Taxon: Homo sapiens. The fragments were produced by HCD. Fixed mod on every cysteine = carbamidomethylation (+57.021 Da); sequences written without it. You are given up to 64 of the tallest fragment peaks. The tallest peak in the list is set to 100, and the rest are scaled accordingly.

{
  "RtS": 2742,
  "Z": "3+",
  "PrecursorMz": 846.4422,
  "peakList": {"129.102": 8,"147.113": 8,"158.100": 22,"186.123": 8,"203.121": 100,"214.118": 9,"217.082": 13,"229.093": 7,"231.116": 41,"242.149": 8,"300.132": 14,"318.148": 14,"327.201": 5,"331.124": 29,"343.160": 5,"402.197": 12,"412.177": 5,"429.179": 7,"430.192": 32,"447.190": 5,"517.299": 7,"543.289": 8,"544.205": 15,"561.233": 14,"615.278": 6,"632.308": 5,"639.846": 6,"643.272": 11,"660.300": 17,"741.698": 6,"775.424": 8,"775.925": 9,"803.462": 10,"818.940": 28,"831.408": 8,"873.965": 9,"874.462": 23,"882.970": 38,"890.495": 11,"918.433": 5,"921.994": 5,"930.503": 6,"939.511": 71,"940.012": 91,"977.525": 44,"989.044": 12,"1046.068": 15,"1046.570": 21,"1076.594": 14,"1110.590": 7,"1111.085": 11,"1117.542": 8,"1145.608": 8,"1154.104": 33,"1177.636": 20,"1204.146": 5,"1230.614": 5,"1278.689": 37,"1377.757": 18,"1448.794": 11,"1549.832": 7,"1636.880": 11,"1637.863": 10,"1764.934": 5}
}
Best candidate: MVSENVIQSTAVTTVSSGTKEQIK
Match probability: 0.99
Lower-ranked matches: none
Modified residues: none; Elemental formula: C106H185N29O40S; Matched intensity: 87%; Backbone bonds with an ion: 18 of 23
What each peak is: 129.102 [y1-H2O]; 147.113 [y1]; 186.123 [int NV-CO]; 203.121 [a2]; 214.118 [int NV]; 217.082 [int SE]; 231.116 [b2]; 242.149 [int IQ]; 318.148 [b3]; 327.201 [int NVI]; 331.124 [int SEN]; 343.160 [int ENV]; 429.179 [b4-H2O]; 430.192 [int VSEN]; 447.190 [b4]; 517.299 [y4]; 544.205 [b5-NH3]; 561.233 [b5]; 632.308 [a6]; 639.846 [y12++]; 643.272 [b6-NH3]; 660.300 [b6]; 775.424 [y15++]; 775.925 [y15++ isotope]; 803.462 [y7]; 818.940 [y16++]; 873.965 [y17-H2O++]; 874.462 [y17-NH3++]; 882.970 [y17++]; 890.495 [y8]; 930.503 [y18-H2O++]; 939.511 [y18++]; 940.012 [y18++ isotope]; 977.525 [y9]; 989.044 [y19++]; 1046.068 [y20++]; 1046.570 [y20++ isotope]; 1076.594 [y10]; 1110.590 [y21++]; 1111.085 [y21++ isotope]; 1154.104 [y22++]; 1177.636 [y11]; 1278.689 [y12]; 1377.757 [y13]; 1448.794 [y14]; 1549.832 [y15]; 1636.880 [y16]; 1764.934 [y17]